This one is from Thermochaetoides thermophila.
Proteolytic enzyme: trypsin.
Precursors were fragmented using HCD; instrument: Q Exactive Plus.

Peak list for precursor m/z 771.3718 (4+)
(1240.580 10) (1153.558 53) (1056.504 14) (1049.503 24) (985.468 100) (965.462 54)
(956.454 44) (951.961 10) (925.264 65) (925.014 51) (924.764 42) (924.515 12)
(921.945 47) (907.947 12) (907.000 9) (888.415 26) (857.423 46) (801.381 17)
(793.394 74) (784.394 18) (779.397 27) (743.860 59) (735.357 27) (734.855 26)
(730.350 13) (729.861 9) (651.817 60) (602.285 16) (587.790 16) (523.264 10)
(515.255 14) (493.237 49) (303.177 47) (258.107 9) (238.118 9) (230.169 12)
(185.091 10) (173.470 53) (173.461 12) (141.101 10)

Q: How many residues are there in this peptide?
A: Residues: 26.

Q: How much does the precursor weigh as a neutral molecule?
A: Subtract 1.00728 from the m/z and multiply the result by 4: 3081.458 Da.

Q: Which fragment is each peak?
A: y2 +QR (303.18); y4 +PD (515.26); y5 +S (602.29); y6 +Q (730.35); y7 +A (801.38); y8 +S (888.42); y9 +P (985.47); y9++ (493.24); y10 +A (1056.50); y11 +P (1153.56); y12 +S (1240.58); b7++ (523.26); b8++ +E (587.79); b9++ +Q (651.82); b11++ +PS (743.86); b12++ +V (793.39); b13++ +Q (857.42); b14++ +E (921.95); b15++ +S (965.46); b17++ +PA (1049.50); b11-H2O++ (734.86); b12-H2O++ (784.39); b15-H2O++ (956.45); int. PS (185.09); int. EQ (258.11); cleaved tag (230.17); b11-H2O++ isotope (735.36)

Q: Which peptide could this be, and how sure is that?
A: (tmt)-MQSRPESEQPSVQESPAPSAQSPDQR
Estimated probability: 0.99
Alternative assignments: none

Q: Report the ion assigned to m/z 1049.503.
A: m/z 1049.503 corresponds to b17++, i.e. the first 17 residues (MQSRPESEQPSVQESPA), charge 2+.